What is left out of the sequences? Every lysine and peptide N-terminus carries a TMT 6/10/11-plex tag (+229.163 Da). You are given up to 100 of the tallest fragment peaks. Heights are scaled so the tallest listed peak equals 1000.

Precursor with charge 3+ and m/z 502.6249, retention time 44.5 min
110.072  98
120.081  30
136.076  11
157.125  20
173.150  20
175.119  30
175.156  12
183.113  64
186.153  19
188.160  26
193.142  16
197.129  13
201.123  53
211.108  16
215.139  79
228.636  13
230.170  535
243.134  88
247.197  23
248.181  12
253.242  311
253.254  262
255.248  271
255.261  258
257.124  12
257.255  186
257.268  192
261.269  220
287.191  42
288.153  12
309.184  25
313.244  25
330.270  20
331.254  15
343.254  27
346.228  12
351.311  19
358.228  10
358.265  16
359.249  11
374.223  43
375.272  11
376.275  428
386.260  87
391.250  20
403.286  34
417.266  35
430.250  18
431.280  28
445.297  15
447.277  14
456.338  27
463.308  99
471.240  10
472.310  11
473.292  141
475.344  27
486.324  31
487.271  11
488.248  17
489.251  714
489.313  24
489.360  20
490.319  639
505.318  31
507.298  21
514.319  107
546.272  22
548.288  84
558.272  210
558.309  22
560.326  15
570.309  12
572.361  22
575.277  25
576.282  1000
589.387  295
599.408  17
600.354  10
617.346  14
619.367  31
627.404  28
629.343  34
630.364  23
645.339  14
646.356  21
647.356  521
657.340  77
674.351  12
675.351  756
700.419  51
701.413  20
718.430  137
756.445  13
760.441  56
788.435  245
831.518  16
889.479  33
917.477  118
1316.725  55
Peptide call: GSDSVLEVNK [0.99]
Mods: only the fixed ones | Monoisotopic mass: 1504.8503 Da | Precursor error: +1.7 ppm | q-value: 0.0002 | Source protein: Phytocyanin domain-containing protein (KIW84_044265, A0A9D4XKN2) | Species: Pisum sativum | Order not fixed by the main ion series: none
Marked peaks: b4 (576.28) | b5 (675.35) | b3 (489.25) | y2 (490.32) | whole tag (230.17) | a5 (647.36) | y1 (376.28) | y3 (589.39) | b6 (788.44) | b4-H2O (558.27) | y2-NH3 (473.29) | y4 (718.43) | b7 (917.48) | int. LE (243.13) | a4 (548.29) | int. LE-CO (215.14) | b5-H2O (657.34) | a6 (760.44) | y4-H2O (700.42) | b2 (374.22) | b1 (287.19) | a7 (889.48) | y3-NH3 (572.36) | y8-NH3²⁺ (558.31) | y1-H2O (358.27) | y5 (831.52) | a2 (346.23) | y1-NH3 (359.25) | y2-H2O (472.31) | b3-H2O (471.24)

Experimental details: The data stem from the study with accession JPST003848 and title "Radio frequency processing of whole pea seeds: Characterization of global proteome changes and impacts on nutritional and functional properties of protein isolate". Sample source (organism): Lathyrus oleraceus subsp. oleraceus. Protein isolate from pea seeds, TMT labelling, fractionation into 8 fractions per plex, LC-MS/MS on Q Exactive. Proteolysis: trypsin. Acquisition was done on Q Exactive.